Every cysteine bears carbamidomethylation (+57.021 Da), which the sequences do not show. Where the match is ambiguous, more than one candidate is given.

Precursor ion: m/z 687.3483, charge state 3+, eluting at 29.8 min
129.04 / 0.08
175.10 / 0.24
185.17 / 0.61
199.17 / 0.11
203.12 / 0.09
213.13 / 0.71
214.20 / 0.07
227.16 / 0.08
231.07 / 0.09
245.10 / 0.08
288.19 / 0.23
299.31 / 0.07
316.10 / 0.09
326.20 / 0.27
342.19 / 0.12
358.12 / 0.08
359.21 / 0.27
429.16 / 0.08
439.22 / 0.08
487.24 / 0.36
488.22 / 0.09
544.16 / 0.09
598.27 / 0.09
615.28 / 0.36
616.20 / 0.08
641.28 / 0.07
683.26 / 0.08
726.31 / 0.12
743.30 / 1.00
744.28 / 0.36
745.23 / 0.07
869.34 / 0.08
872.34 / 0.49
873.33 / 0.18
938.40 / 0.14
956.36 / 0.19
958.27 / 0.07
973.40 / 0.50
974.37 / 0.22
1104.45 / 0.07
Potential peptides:
- IVILDEADSMTEGAQQALR	very strong, 99%
Modifications: none | Molecular formula: C86H146N24O32S | Calculated monoisotopic mass: 2059.0256 Da | Precursor error: -1.2 ppm | Matched intensity: 86% | Backbone bonds with an ion: 14 of 18 | Taxon: Drosophila melanogaster
Peak labels: y1 at 175.10 | a2 at 185.17 | b2 at 213.13 | y2 at 288.19 | b3 at 326.20 | y3-NH3 or b6(2+) at 342.19 | y3 at 359.21 | b4 at 439.22 | y4 at 487.24 | y4 isotope at 488.22 | b10(2+) or y10-NH3(2+) at 544.16 | y5-NH3 at 598.27 | y5 at 615.28 | y5 isotope at 616.20 | b6 at 683.26 | y7-NH3 at 726.31 | y7 at 743.30 | y7 isotope at 744.28 | b8 at 869.34 | y8 at 872.34 | y8 isotope at 873.33 | b9-H2O at 938.40 | b9 at 956.36 | y9 at 973.40 | y9 isotope at 974.37 | y10 at 1104.45

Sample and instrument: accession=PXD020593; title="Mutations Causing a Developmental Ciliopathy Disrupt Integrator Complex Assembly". Species listed for the study: Drosophila melanogaster and Homo sapiens. Recorded for this sample: strain: S2. Proteins were subjected to digestion with trypsin. Spectrometer: Orbitrap Fusion. The fragment scans are low resolution (about ±0.5 m/z).